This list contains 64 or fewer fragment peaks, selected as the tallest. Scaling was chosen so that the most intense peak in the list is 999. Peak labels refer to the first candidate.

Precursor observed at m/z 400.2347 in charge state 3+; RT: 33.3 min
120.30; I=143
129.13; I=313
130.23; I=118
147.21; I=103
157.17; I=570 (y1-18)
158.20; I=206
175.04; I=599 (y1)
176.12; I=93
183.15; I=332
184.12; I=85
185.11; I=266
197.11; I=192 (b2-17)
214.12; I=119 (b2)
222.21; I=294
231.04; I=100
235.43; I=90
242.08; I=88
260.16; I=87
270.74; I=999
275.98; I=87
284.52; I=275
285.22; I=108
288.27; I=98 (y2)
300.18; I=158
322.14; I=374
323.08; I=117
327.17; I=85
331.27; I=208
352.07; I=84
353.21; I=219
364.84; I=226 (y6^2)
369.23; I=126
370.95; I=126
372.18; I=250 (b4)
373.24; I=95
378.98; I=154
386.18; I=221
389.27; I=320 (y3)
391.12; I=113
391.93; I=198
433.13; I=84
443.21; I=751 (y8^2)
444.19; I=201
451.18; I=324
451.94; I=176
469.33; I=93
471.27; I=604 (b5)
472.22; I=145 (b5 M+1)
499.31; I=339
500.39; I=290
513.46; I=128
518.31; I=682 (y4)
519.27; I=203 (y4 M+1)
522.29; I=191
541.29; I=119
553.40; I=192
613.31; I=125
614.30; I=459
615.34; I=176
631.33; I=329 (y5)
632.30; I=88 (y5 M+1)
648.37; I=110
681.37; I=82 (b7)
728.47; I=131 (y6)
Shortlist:
#1 GRTGVPLETLR - 50%
#2 GRTGVPIETLR - 50%
Observed mass: 1197.682 Da

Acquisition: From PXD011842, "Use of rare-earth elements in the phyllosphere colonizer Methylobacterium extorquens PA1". The specimen is from Methylorubrum extorquens PA1. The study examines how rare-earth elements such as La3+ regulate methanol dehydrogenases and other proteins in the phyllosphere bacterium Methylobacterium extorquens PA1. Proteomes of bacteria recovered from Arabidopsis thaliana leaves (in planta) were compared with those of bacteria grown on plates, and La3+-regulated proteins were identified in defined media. Experimental condition: strain: PA1; material: bacterial cells. Protease used: trypsin. Spectra were recorded on Orbitrap Fusion using HCD fragmentation. Low-resolution MS/MS; allow 0.5 m/z on fragment masses.